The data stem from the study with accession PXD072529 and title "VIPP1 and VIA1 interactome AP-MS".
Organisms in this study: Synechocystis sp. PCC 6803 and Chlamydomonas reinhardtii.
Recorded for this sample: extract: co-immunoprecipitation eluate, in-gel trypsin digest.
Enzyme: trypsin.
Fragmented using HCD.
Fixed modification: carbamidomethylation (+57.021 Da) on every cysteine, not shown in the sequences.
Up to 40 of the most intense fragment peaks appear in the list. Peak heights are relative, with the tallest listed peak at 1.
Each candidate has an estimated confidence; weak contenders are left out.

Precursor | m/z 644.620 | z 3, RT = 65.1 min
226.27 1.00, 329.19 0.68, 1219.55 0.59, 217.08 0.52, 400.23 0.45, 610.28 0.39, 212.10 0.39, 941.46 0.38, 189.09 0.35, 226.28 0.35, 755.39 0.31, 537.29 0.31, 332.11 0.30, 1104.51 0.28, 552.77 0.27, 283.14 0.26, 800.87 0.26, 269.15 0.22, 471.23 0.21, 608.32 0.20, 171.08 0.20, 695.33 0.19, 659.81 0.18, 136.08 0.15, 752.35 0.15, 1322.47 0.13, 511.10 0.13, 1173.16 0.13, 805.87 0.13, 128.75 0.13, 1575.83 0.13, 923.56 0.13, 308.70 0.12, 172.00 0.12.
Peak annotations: y3 +PGR (329.19) | y4 +A (400.23) | y5 +H (537.29) | y5++ (269.15) | y6 +A (608.32) | y7 +F (755.39) | y9 +GE (941.46) | y9++ (471.23) | y10 +Y (1104.51) | y10++ (552.77) | y11 +D (1219.55) | y11++ (610.28) | y12++ +V (659.81) | y13++ +A (695.33) | y14++ +N (752.35) | y15++ +P (800.87) | b2 +TD (217.08) | b3 +D (332.11) | a2 (189.09) | int(PN) (212.10) | int(PNA) (283.14) | imm(Y) (136.08)
Leading candidate: TDDPNAVDYGEFAHAPGR
Confidence: secure
PTMs: none; Elemental formula: C83H118N24O30; Intensity explained: 72%; Bonds covered: 13 of 17; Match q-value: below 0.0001; Protein match: Dynamin-related GTPase (CHLRE_05g245950v5, A0A2K3DS62); Location: 78-95; Species: Chlamydomonas reinhardtii; Precursor neutral mass: 1930.838 Da; Residues the ladder does not order: T1-D2, G10-E11, P16-R18